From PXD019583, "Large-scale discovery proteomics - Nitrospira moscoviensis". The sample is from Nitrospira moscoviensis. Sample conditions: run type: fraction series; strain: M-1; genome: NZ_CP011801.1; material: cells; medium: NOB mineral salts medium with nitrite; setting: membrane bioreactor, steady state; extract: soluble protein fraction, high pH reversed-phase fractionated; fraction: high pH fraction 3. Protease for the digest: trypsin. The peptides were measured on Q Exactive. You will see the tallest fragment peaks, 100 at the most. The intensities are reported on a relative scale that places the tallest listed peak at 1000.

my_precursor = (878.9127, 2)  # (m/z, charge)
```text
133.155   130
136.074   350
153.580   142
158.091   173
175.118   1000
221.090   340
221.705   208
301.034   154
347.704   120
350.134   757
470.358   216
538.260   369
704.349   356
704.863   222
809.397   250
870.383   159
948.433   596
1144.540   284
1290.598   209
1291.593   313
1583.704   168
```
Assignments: 175.118 = y1 | 538.260 = y4 | 948.433 = y8 | 704.349 = y12++ | 221.090 = b2 | 350.134 = b3 | 809.397 = b7 | 1290.598 = b12 | 158.091 = y1-NH3 | 1144.540 = y10-NH3 | 1291.593 = y11-NH3 | 870.383 = p-NH3++ | 136.074 = Y immonium
Ranked matches:
* YGEVFGRPSPEAYER 0.90
Calculated monoisotopic mass: 1755.8216 Da
Backbone bonds with an ion: 6 of 14
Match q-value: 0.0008
Protein match: Glucose-6-phosphate 1-dehydrogenase (zwf1, A0A0K2GB65)
Position in protein: 432-446
Taxon: Nitrospira moscoviensis
Observed mass: 1755.811 Da